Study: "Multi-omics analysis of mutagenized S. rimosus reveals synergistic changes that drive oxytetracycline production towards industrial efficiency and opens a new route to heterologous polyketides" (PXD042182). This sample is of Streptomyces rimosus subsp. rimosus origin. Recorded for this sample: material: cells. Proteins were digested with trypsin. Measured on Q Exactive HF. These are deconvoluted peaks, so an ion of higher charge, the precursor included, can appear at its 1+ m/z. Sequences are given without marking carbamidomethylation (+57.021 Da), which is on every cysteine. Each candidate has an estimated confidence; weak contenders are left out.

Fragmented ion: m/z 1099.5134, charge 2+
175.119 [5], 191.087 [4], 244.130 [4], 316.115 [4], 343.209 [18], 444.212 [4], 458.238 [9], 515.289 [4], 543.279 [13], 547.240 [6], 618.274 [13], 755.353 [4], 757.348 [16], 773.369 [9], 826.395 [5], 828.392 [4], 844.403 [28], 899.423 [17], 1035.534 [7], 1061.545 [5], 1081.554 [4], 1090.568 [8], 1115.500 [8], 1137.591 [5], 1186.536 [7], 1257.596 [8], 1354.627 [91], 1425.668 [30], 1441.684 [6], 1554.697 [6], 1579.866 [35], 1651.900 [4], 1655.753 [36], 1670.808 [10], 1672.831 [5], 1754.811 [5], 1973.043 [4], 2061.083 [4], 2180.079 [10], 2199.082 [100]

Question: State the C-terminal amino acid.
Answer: Arginine, i.e. R.

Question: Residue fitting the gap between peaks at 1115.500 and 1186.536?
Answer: Between the peaks lies a gap of 71.036, matching alanine (A), for which the residue mass is 71.037.

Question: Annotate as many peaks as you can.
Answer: 175.12 y1 +R; 343.21 y3 +AP; 458.24 y4 +D; 757.35 y7 +PSD; 828.39 y8 +A; 899.42 y9 +A; 1115.50 y11 +TD; 1186.54 y12 +A; 1354.63 y14 +PA; 1425.67 y15 +A; 1554.70 y16 +E; 1655.75 y17 +T; 1754.81 y18 +V; 244.13 b2 +KD; 444.21 b4 +EA; 543.28 b5 +V; 773.37 b7 +TE; 844.40 b8 +A; 1441.68 b15; 755.35 b7-H2O; 826.40 b8-H2O; 316.12 internal DEA

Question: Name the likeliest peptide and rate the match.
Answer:
* KDEAVTEAPAATDAAPSDDAPR - very high

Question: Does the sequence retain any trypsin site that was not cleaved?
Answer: missed=1; after K1.

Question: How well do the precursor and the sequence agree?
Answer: Calc. m/z 1099.5140, error -0.6 ppm.

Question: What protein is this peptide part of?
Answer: Tetratricopeptide repeat protein (SRIMR7_32180, A0ABY3Z947), residues 667 to 688.